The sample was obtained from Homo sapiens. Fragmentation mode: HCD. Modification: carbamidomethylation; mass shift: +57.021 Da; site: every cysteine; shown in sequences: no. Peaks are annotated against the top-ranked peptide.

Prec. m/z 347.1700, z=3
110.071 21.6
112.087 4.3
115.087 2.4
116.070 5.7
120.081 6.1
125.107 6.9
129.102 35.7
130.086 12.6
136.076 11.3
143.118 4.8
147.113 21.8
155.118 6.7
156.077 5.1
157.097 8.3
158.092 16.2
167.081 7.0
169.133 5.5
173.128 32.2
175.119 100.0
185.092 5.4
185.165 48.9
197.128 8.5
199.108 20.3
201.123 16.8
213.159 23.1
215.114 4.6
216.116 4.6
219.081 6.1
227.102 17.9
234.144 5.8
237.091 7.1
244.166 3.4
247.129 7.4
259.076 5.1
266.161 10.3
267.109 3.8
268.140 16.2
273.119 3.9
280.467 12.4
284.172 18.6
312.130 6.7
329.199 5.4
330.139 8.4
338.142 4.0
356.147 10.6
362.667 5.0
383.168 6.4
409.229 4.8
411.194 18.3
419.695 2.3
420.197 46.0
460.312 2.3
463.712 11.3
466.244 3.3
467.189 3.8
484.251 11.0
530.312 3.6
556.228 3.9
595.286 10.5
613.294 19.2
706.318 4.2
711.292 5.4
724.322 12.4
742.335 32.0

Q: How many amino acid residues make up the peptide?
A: 9 amino acid residues.

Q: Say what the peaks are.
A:
y7 2+ 420.20
y1-H2O 129.10
a2 173.13
y6 742.34
y1 147.11
immonium H 110.07
y5 613.29
y2 284.17
y7-H2O 2+ 411.19
b2 201.12
y1-NH3 130.09
y6-H2O 724.32
y7 3+ 280.47
y8 2+ 463.71
y4 484.25
internal PEE 356.15
y5-H2O 595.29
y2-H2O 266.16
y6-H2O 2+ 362.67
internal PEEAE 556.23
internal EAEH 467.19
y4-H2O 466.24

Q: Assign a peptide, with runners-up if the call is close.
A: {"LSPEEAEHK": "strong"}